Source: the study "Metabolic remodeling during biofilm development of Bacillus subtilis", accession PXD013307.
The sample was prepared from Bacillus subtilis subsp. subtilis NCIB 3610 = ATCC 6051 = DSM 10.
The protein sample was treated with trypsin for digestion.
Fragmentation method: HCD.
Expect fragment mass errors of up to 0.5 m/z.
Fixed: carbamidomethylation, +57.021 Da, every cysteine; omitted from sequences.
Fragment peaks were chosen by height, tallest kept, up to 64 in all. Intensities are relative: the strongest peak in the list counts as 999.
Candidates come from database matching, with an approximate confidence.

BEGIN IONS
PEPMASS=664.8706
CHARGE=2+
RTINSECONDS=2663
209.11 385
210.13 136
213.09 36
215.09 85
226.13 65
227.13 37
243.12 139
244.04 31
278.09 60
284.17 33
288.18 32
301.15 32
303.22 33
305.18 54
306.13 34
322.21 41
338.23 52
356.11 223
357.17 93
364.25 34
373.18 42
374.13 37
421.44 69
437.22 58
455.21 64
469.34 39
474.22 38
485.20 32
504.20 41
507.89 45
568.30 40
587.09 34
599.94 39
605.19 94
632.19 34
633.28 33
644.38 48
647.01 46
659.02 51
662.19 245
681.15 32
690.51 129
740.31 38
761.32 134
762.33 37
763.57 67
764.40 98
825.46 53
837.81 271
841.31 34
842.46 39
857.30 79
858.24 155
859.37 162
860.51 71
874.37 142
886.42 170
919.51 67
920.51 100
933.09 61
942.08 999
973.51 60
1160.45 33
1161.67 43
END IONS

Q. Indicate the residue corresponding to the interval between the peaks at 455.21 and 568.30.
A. Delta = 113.09; match: leucine or isoleucine (L/I) (residue mass 113.08).

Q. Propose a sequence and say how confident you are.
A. ELLVLVGPSGCGK
Match probability: 90%
Also possible: n/a

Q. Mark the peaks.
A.
662.19,y7
356.11,b3
874.37,y9
243.12,b2
761.32,y8
605.19,y6
215.09,a2
857.30,y9-NH3
455.21,b4
973.51,y10
437.22,b4-H2O
338.23,b3-H2O
568.30,b5
762.33,y8 13C
587.09,y6-H2O

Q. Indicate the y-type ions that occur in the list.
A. y6, y7, y8, y9 and y10.